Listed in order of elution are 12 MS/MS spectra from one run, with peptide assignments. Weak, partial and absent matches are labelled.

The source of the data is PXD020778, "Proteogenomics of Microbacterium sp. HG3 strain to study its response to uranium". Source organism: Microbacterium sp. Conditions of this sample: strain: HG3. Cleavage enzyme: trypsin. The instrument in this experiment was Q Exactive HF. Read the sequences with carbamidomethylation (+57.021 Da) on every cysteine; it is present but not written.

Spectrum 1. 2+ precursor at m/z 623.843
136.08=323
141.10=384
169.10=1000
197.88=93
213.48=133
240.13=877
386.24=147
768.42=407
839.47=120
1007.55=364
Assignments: b2 = 169.10; b3 = 240.13; y8 = 768.42; a2 = 141.10; y11 = 1007.55; y4 = 386.24; y9 = 839.47
Match: PAAPAAPVADAPAK (prob. 90%)
Modified residues: none; Share of listed intensity explained: 86%; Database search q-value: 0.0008

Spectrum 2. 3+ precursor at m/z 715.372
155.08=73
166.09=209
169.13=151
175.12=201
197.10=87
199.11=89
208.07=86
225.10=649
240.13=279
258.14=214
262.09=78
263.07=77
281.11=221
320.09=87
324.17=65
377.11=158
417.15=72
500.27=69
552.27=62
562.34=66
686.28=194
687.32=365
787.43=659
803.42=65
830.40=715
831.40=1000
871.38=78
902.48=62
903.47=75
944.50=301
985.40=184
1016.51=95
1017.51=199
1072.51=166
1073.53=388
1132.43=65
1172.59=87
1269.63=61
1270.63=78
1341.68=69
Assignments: y7 = 787.43; b2 = 225.10; y1 = 175.12; y9 iso1 = 1017.51; y9 = 1016.51; a2 = 197.10; y12 iso1 = 1270.63; y8 iso1 = 903.47; b3 = 324.17; b5 = 552.27; y8 = 902.48; y12 = 1269.63
Match: SHVEVHLAGPVNDPETLATR as its M+2 isotope (prob. 90%)
Modified residues: none; Share of listed intensity explained: 29%; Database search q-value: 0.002

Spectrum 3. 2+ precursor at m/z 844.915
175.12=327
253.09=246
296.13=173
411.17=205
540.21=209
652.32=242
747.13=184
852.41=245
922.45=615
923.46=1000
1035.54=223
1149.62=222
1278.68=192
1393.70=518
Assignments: y8 = 922.45; y1 = 175.12; internal-HD = 253.09; y5 = 652.32; y9 = 1035.54; b5 = 540.21; b4 = 411.17; b3 = 296.13
Match: GTHDELIAAQGAYWR as its M+1 isotope (prob. 99%)
Modified residues: none; Share of listed intensity explained: 49%; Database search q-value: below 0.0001

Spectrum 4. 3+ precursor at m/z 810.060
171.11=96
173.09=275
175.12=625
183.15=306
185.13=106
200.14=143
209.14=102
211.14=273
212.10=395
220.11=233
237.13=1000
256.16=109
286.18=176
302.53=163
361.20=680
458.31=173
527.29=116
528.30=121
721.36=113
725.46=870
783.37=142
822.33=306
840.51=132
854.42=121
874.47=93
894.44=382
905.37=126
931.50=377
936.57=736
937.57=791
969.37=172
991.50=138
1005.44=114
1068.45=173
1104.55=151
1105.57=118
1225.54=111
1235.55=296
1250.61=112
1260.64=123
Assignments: y2 = 361.20; y1 = 175.12; b9 = 894.44; y7 = 822.33; y9 = 1068.45; y8 = 969.37; b11 = 1104.55; b10 = 991.50; y8-CH4SO = 905.37; b13 = 1260.64; internal-VGV = 256.16
Match: TEPLHSSAAPLVGVVM(ox)GSDSDWR as its M+1 isotope (prob. 90%)
Modified residues: oxidation on M16; Share of listed intensity explained: 28%; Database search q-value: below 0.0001

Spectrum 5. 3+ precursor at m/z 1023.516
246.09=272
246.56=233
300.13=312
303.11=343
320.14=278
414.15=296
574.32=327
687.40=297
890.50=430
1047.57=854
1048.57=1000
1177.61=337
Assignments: y10 iso1 = 1048.57; y10 = 1047.57; b3 = 303.11; y5 = 574.32; internal-NGQ = 300.13; y6 = 687.40; b4-NH3 = 414.15; b2 = 246.09
Match: MNGQILDGRPSISGSFTQESATTLADQLK as its M+3 isotope (prob. 60%)

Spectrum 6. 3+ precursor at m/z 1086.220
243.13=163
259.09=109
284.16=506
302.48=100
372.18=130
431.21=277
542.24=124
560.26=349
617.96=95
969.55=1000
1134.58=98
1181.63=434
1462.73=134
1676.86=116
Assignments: y9 = 969.55; b3-H2O = 284.16; y11 = 1181.63; b5 = 560.26; b4 = 431.21; internal-LE = 243.13; y14 = 1462.73; internal-LEE = 372.18; b5-H2O = 542.24; internal-EE = 259.09
Match: STLEEVGEADVVLHVVDGSHPDPAGQLQTVR as its M+2 isotope (prob. 60%)

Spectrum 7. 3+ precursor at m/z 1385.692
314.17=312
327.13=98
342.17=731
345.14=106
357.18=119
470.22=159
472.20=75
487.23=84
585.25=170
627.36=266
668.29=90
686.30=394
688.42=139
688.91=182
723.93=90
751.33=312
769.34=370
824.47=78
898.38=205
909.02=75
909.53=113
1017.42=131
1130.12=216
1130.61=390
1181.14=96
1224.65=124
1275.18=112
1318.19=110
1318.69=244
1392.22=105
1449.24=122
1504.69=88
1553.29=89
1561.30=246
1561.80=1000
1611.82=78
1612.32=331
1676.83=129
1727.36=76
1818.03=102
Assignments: none made
Match: unidentified

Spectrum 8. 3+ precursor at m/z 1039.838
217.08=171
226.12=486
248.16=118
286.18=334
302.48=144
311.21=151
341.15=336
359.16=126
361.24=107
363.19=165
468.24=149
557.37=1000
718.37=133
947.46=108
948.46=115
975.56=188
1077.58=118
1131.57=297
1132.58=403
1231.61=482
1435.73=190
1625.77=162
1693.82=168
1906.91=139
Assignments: b3-H2O = 226.12; b4-H2O = 341.15; y3 = 363.19; y13 = 1625.77; y16 = 1906.91; y6 = 718.37; b4 = 359.16
Match: AATDPAGIELLSAGSHPFAQWYDQQVTDK as its M+1 isotope (prob. 60%)

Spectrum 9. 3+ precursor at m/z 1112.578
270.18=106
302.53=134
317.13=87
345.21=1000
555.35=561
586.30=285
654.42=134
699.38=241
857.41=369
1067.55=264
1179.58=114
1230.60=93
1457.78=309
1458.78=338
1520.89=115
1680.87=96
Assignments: y3 = 345.21; y5 = 555.35; y13 iso1 = 1458.78; y13 = 1457.78; b6 = 586.30; b7 = 699.38; y6 = 654.42; internal-VGL = 270.18; internal-GMQ = 317.13
Match: IGMQVGLPPTVGQIEENNPDLDYSIVPIPTK as its M+1 isotope (prob. 20%) or IGMQVGLPPTVGQIEEN(deam)NPDLDYSIVPIPTK (prob. 20%) or IGMQVGLPPTVGQIEENN(deam)PDLDYSIVPIPTK (prob. 15%)

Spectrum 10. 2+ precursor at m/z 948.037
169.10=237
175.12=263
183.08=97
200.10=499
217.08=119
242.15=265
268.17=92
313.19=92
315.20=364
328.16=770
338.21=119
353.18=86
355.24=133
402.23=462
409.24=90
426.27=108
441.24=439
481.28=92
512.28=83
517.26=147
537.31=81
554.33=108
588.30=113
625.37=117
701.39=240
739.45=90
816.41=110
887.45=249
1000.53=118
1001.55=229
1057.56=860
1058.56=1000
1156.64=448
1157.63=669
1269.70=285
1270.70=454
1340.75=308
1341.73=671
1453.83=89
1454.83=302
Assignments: y11 iso1 = 1058.56; y11 = 1057.56; b3 = 328.16; b2 = 200.10; y4 = 402.23; y13 iso1 = 1270.70; y12 = 1156.64; b4 = 441.24; y3 = 315.20; y14 = 1340.75; y15 iso1 = 1454.83; y13 = 1269.70; internal-QL = 242.15; y9 = 887.45; y7 = 701.39; internal-PA = 169.10; y10 iso1 = 1001.55; y5 = 517.26; internal-QLL = 355.24; y10 = 1000.53; b6 = 625.37; y6 = 588.30; y8 = 816.41; b5 = 554.33; internal-QLLA = 426.27; b2-NH3 = 183.08; y15 = 1453.83; b5-NH3 = 537.31
Match: AQQLLALVGLADLADSPAK as its M+1 isotope (prob. 99%)
Modified residues: none; Share of listed intensity explained: 78%; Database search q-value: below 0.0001

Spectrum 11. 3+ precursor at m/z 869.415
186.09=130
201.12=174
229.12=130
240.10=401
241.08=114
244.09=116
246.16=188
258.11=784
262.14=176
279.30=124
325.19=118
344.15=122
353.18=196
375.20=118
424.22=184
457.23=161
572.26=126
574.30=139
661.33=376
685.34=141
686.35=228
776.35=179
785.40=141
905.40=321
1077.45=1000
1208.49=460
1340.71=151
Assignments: y10 = 1077.45; internal-QE = 258.11; y11 = 1208.49; internal-QE-H2O = 240.10; y6 = 661.33; y8 = 905.40; y2 = 246.16; y7 = 776.35; a2 = 201.12; b4 = 457.23; b6 = 685.34; y5 = 574.30; b2 = 229.12; internal-AN = 186.09; b3 = 344.15; y3 = 375.20; internal-NE = 244.09
Match: LDDLEVLIGLANEMGDEDSAQEAR as its M+3 isotope (prob. 98%)
Modified residues: none; Share of listed intensity explained: 76%; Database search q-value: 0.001

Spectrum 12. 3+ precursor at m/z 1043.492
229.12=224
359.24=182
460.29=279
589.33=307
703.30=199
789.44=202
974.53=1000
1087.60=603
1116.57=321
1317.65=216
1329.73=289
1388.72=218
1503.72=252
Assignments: y9 = 974.53; y10 = 1087.60; y5 = 589.33; y4 = 460.29; y14 = 1503.72; b2 = 229.12; y13 = 1388.72; y12 = 1317.65; y7 = 789.44; b6 = 703.30; y3 = 359.24
Match: DISCNLGSM(ox)NIALSMDADDLGQTVETAIR as its M+2 isotope (prob. 55%) or DISCNLGSMNIALSM(ox)DADDLGQTVETAIR as its M+2 isotope (prob. 35%)